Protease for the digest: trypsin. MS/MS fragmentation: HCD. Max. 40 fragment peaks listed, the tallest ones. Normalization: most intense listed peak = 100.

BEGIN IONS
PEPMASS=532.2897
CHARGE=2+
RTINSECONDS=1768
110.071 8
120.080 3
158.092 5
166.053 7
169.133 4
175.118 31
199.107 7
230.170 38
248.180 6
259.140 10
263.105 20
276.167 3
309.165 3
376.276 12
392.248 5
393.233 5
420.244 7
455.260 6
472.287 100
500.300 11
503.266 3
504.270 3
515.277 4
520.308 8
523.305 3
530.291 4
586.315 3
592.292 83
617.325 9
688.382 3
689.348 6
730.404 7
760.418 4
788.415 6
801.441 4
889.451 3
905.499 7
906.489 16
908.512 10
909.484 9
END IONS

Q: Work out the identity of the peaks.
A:
y1 175.118
y2 276.167
y4 472.287
b1 420.244
b3 592.292
b4 689.348
b5 788.415
y1-NH3 158.092
y2-NH3 259.140
y4-NH3 455.260
a1 392.248
a5 760.418
tag ion 230.170

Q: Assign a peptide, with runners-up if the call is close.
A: [TMT6plex]-W[Trp->Kynurenin]GDPVTR
Match confidence: very likely